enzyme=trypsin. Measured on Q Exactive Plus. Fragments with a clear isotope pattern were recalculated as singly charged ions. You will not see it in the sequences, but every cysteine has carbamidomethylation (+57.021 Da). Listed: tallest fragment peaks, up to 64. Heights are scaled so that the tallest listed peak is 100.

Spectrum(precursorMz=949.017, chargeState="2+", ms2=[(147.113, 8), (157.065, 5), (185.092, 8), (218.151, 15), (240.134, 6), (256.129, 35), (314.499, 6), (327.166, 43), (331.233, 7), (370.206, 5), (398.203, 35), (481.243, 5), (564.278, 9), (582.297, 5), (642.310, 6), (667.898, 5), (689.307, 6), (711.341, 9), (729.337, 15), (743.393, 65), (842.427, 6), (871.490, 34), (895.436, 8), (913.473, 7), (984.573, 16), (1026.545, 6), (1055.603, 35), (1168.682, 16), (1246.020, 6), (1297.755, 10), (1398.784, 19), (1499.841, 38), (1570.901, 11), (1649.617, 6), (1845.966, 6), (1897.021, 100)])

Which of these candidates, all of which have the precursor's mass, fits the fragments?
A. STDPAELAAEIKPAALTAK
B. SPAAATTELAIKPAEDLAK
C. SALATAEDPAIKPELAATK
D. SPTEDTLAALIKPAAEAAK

SPAAATTELAIKPAEDLAK, labeled B.

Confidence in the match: secure
Fragment annotation:
147.113: y1
185.092: b2
218.151: y2
240.134: internal-PAA
256.129: b3
327.166: b4
331.233: y3
370.206: a5
398.203: b5
481.243: b6-H2O
729.337: b8
743.393: y7
842.427: b9
871.490: y8
913.473: b10
984.573: y9
1026.545: b11
1055.603: y10
1168.682: y11
1398.784: y13
1499.841: y14
1897.021: prec